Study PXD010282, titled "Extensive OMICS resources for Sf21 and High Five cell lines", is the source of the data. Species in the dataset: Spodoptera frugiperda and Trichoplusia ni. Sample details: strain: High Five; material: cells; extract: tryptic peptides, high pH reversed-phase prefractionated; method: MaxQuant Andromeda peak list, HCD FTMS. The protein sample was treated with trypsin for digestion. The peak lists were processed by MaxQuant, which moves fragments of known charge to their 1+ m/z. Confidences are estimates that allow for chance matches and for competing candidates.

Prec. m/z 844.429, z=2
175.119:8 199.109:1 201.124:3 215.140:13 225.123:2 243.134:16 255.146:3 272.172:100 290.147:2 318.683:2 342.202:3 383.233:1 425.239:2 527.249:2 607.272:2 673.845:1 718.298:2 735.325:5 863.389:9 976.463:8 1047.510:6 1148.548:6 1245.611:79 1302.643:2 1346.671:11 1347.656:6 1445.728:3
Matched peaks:
175.119 y1
290.147 y2
607.272 y5
735.325 y6
863.389 y7
976.463 y8
1047.510 y9
1148.548 y10
1245.611 y11
1346.671 y12
1445.728 y13
243.134 b2
342.202 b3
718.298 y6-NH3
225.123 b2-H2O
425.239 b4-H2O
215.140 a2
199.109 int. TP
201.124 int. VT
Suggested sequence: ELVTPTALQQSTEDR, 99%
Mods: none
Molecular formula: C70H118N20O28
Calculated monoisotopic mass: 1686.8424 Da
Bonds covered: 11 of 14
From protein: Oxidation resistance protein 1 (LOC113507684, A0A7E5X1X4)
Protein positions: 519-533
Protein's organism: Trichoplusia ni
Measured neutral mass: 1686.843 Da
Order not shown by the fragments: E1-L2, S11-E13